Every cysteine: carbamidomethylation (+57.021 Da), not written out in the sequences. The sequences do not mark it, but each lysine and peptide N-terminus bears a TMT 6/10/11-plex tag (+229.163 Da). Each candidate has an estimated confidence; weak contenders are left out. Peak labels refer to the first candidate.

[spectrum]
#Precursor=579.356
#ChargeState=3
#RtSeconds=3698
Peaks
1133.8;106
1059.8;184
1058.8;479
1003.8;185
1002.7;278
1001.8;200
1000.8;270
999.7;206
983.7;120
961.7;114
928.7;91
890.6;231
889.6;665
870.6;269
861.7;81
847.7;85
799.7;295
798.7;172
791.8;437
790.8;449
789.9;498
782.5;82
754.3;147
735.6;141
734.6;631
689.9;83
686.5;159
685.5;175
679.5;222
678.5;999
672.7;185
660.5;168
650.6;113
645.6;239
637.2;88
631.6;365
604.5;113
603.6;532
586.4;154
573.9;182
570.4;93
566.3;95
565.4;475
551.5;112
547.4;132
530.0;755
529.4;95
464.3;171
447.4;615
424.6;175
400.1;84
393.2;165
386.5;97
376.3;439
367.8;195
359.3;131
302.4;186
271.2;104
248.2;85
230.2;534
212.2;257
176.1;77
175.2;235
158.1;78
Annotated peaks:
b4^2 or y1-17 359.3
y1 376.3
b1 386.5
b3-18 586.4
y4-17 660.5
y5 734.6
y5 M+1 735.6
b7 1002.7
b7 M+1 1003.8
Top hit: RFAIDIGGSLTK
Reliability: low, 50%

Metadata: Origin (species): Homo sapiens. Digest: trypsin. Spectra were recorded on Orbitrap Fusion using HCD fragmentation. Low-resolution MS/MS; allow 0.5 m/z on fragment masses.